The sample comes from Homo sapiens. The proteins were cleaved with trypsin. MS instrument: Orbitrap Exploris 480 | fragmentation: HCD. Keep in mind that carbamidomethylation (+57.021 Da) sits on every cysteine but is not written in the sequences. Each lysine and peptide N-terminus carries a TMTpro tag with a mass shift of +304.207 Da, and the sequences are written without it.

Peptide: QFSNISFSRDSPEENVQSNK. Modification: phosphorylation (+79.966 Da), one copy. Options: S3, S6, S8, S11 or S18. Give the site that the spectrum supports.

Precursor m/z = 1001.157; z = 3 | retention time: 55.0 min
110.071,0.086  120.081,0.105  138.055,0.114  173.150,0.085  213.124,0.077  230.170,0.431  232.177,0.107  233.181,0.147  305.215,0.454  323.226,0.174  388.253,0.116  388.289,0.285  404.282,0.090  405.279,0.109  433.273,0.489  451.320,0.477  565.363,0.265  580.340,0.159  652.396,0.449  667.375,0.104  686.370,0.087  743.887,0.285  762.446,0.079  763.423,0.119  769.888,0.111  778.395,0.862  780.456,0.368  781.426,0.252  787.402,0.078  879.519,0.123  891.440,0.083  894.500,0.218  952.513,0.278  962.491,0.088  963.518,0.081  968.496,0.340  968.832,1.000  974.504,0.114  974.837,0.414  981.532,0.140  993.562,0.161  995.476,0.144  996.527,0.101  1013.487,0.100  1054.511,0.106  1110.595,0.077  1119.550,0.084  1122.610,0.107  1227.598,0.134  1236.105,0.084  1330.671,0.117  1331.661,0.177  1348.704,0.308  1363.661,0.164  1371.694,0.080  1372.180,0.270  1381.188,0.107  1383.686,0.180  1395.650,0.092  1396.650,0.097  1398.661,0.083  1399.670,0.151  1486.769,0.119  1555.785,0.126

The modification sits at S11, so the peptide is QFSNISFSRDS(+79.97)PEENVQSNK. The ions b9++ at 686.370, b10++ at 743.887 and b10+ at 1486.769 fit S11 and not S8. Compatible with b10++ at 743.887, b6+ at 981.532 and b10+ at 1486.769: S11. Not compatible: S6. For y3+ at 652.396, y4+ at 780.456 and y9+ at 1348.704, S11 gives a match and placement on S18 gives none.

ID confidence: 99%
Identified fragments: immonium F (120.08); cleaved tag (305.22); a1+ (405.28); b1+ (433.27); y1+ (451.32); y2+ (565.36); b2+ (580.34); y3+ (652.40); b3+ (667.38); b9++ (686.37); b10++ (743.89); y4-H2O+ (762.45); y4-NH3+ (763.42); b11-H3PO4++ (778.40); y4+ (780.46); b4+ (781.43); y5+ (879.52); b13-H3PO4++ (891.44); b5+ (894.50); b6-H2O+ (963.52); p-H3PO4+++ (968.50); p-H3PO4+++ M+1 (968.83); b6+ (981.53); y6+ (993.56); p-NH3+++ (995.48); b7-H2O+ (1110.60); y7+ (1122.61); y19-H3PO4++ (1236.11); y9-NH3+ (1331.66); y9+ (1348.70); b10+ (1486.77); b11-H3PO4+ (1555.79)